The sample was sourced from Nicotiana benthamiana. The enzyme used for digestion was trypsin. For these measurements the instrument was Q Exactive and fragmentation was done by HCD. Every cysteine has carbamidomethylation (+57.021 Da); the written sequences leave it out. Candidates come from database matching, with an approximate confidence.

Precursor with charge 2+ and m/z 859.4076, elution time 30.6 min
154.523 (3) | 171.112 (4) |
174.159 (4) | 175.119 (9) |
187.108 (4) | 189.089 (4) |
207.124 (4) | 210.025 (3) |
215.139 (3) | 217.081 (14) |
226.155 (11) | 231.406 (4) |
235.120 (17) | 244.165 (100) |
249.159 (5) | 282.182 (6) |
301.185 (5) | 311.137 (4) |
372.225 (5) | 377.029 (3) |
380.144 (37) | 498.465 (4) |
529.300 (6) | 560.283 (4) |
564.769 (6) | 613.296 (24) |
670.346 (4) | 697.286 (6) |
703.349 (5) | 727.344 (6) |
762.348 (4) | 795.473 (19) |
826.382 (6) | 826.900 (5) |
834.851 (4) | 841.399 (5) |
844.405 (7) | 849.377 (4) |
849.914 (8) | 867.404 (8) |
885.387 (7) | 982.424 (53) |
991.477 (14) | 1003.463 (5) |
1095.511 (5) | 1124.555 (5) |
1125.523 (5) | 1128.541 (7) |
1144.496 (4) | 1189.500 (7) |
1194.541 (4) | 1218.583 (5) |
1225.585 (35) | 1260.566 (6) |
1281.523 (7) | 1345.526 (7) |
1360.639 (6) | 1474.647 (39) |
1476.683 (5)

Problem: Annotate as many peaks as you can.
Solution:
ion	m/z
y2+ +PK	244.165
y5+ +AVD	529.300
y8+ +EAD	844.405
y9+ +F	991.477
y10+ +H	1128.541
y10++	564.769
y11+ +P	1225.585
y11++	613.296
b2+ +TD	217.081
b3+ +Y	380.144
b6+ +LPH	727.344
b8+ +FE	1003.463
b10+ +AD	1189.500
b11+ +A	1260.566
b13+ +VD	1474.647
y2-H2O+	226.155
y8-H2O+	826.382
a2+	189.089
internal AV	171.112
internal PH-CO	207.124
internal PH	235.120

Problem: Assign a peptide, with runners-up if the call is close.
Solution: TDYLPHFEADAVDPK (confidence 99%)